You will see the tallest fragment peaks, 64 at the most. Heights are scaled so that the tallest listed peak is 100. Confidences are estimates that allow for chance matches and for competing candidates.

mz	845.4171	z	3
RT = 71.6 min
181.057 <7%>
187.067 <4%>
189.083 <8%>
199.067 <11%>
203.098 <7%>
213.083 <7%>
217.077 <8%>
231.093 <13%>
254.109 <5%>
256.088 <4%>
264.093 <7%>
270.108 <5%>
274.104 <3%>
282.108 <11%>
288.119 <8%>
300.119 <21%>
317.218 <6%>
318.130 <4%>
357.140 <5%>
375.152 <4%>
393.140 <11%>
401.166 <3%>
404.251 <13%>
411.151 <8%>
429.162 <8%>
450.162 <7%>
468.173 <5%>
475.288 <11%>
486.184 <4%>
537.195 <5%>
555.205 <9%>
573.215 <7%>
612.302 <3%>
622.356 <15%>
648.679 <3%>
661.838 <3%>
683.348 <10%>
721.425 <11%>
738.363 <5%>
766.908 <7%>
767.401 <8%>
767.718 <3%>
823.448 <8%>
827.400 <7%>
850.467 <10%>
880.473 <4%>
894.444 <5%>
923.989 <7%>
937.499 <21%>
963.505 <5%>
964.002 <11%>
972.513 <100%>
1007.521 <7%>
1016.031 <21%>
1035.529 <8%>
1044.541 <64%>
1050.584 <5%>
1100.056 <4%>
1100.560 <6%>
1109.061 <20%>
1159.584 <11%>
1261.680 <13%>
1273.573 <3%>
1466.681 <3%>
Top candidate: ESTEGSPSNLRDPNLSEVFASGIK
Estimated probability: 50%
Next best: ESTEGSPSNLRDPNLSEVFASGLK (prob. 50%)
Neutral mass: 2533.229 Da
Peaks accounted for under the best match:
int. TEG-18 270.108
int. EGS 274.104
int. TEG 288.119
b(3)-18 300.119
y(3) 317.218
b(3) 318.130
int. STEG 375.152
y(4) 404.251
b(4)-18 429.162
y(5) 475.288
b(5)-18 486.184
b(6)-18 573.215
y(6) 622.356
int. PSNLRD 683.348
y(7) 721.425
y(14)^2+ 766.908
y(15)^2+ 823.448
y(8) 850.467
y(16)^2+ 880.473
y(17)^2+ 923.989
y(9) 937.499
y(18)-18^2+ 963.505
y(18)-17^2+ 964.002
y(18)^2+ 972.513
y(19)-17^2+ 1007.521
y(19)^2+ 1016.031
y(20)-18^2+ 1035.529
y(20)^2+ 1044.541
y(10) 1050.584
y(21)-18^2+ 1100.056
y(21)-18^2+ iso1 1100.560
y(21)^2+ 1109.061
y(22)^2+ 1159.584
y(12) 1261.680
b(12) 1273.573

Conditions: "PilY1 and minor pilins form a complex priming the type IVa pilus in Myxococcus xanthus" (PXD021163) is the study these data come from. This one is from Myxococcus xanthus DK 1622. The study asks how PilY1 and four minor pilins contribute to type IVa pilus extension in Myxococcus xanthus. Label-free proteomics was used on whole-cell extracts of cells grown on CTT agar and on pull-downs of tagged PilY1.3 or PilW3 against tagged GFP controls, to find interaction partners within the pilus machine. Sample conditions: strain: DK1622 derivative. Protein cleavage by trypsin. The data come from Q Exactive.